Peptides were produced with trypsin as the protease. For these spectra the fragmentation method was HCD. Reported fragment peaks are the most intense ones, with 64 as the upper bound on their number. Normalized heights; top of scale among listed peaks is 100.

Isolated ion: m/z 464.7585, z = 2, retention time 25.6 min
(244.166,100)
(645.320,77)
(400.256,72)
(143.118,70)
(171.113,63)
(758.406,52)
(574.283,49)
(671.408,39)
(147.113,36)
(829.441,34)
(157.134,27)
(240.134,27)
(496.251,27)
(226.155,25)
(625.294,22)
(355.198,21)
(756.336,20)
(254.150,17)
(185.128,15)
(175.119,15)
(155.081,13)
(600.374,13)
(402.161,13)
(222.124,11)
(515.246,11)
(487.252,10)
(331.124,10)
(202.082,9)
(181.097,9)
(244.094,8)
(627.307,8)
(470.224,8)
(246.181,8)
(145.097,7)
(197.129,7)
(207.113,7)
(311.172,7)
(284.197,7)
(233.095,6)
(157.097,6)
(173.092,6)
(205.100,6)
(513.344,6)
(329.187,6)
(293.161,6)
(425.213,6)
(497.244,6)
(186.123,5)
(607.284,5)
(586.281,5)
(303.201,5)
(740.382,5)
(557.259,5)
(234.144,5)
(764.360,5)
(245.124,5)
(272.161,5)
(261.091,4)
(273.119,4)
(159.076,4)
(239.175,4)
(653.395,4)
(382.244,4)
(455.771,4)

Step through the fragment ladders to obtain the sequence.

The precursor sits at m/z 464.7585 with charge 2+, so the neutral mass is 927.502 Da.

Beginning at water plus a proton (19.018), read the y ions from the C-terminus:
y1 147.113: +128.095 = K
y2 244.166: +97.053 = P
y4 487.252: +243.086 = tentatively D + Q, or E + N, or G + W, order unknown
y5 574.283: +87.031 = S
y6 645.320: +71.037 = A
y7 758.406: +113.086 = L/I
y8 829.441: +71.035 = A
From: last y ion; to: whole peptide (MH+); difference: 99.07 = V

b-ion ladder, read starting at the N-terminus, from a single proton (1.007):
b2 171.113: +170.106 = tentatively A + V, or G + L/I, order unknown
b3 284.197: +113.084 = L/I

From these steps alone: VALAS{243.086}PK. Mass does not tell L from I, so L stands for either.

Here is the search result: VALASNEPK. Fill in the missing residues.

243.086 = NE (calculated 243.086)
Total: 927.503 Da calculated, 927.502 Da from the precursor.

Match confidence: high
Peak assignments: 147.113 y1, 244.166 y2, 487.252 y4, 574.283 y5, 645.320 y6, 758.406 y7, 829.441 y8, 171.113 b2, 284.197 b3, 226.155 y2-H2O, 355.198 y3-H2O, 470.224 y4-NH3, 557.259 y5-NH3, 627.307 y6-H2O, 143.118 a2, 157.134 int(AL-CO), 159.076 int(AS), 185.128 int(AL), 202.082 int(SN), 244.094 int(NE), 254.150 int(LAS-H2O), 272.161 int(LAS), 273.119 int(ASN), 331.124 int(SNE), 402.161 int(ASNE)